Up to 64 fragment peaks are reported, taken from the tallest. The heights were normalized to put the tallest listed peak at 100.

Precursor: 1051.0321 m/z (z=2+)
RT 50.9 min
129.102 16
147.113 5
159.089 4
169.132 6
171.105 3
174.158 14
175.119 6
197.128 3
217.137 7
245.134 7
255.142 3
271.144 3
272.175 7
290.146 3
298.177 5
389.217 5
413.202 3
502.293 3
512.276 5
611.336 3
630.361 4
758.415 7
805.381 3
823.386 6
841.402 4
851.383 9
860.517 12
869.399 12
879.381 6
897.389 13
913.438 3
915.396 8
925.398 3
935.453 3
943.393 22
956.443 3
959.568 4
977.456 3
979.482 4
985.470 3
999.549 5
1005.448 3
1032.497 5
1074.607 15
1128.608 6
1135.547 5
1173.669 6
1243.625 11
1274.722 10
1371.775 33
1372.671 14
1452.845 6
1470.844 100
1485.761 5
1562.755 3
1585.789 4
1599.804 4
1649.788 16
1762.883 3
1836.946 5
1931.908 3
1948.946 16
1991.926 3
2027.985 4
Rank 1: IMVGTNLEDEQLQQIVDR
Probability correct: 99%
Modifications: none; Error: -1.2 ppm; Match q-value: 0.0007
Fragment annotation: 175.119 (y1), 217.137 (a2), 245.134 (b2), 290.146 (y2), 389.217 (y3), 502.293 (y4), 630.361 (y5), 758.415 (y6), 841.402 (b8-NH3), 956.443 (b9-NH3), 985.470 (y17-H2O²⁺), 999.549 (y8), 1128.608 (y9), 1243.625 (y10), 1372.671 (y11), 1485.761 (y12), 1599.804 (y13)

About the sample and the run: The proteins had been digested by trypsin.